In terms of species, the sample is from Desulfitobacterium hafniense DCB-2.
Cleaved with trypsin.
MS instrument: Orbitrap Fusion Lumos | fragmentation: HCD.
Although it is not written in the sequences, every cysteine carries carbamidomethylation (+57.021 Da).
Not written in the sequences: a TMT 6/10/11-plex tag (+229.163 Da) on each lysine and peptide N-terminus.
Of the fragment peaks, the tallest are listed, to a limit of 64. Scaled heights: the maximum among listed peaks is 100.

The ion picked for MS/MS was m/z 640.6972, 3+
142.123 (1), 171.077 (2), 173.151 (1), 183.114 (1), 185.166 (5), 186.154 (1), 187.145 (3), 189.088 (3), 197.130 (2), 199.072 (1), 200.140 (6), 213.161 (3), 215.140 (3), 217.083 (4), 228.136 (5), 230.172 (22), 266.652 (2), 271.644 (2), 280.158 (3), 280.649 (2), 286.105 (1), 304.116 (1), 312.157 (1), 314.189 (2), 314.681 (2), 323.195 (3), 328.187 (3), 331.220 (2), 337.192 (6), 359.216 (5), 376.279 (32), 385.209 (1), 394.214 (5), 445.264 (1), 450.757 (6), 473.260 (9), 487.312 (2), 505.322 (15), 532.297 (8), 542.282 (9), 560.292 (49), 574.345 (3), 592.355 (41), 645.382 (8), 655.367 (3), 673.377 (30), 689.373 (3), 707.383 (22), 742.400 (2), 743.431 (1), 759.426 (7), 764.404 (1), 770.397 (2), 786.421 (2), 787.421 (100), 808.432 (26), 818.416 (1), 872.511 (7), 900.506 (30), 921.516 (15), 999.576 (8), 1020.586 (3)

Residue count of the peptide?
Length: 13 residues.

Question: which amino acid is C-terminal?
Lysine [K].

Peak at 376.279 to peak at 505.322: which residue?
The difference is 129.043, which corresponds to glutamate (E), residue mass 129.043.

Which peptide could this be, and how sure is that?
ENSINIVLTDSEK [99%]

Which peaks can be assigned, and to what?
185.166 -> int IV-CO, 187.145 -> int LT-CO, 189.088 -> int TD-CO, 197.130 -> int LT-H2O, 199.072 -> int TD-H2O, 200.140 -> int IN-CO, 213.161 -> int IV, 215.140 -> int LT, 217.083 -> int TD, 228.136 -> int IN, 230.172 -> tag ion, 286.105 -> int TDS-H2O, 304.116 -> int TDS, 331.220 -> a1, 359.216 -> b1, 376.279 -> y1, 445.264 -> a2, 473.260 -> b2, 487.312 -> y2-H2O, 505.322 -> y2, 532.297 -> a3, 542.282 -> b3-H2O, 560.292 -> b3, 574.345 -> y3-H2O, 592.355 -> y3, 645.382 -> a4, 655.367 -> b4-H2O, 673.377 -> b4, 689.373 -> y4-H2O, 707.383 -> y4, 759.426 -> a5, 770.397 -> b5-NH3, 787.421 -> b5, 808.432 -> y5, 872.511 -> a6, 900.506 -> b6, 921.516 -> y6, 999.576 -> b7, 1020.586 -> y7

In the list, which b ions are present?
b1, b2, b3, b4, b5, b6 and b7.

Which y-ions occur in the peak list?
y1, y2, y3, y4, y5, y6 and y7.

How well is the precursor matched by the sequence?
Taking 640.6945 as the calculated m/z, the error equals +4.2 ppm.

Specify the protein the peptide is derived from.
Uncharacterized protein (Dhaf_0837, B8FX14), residues 42 to 54.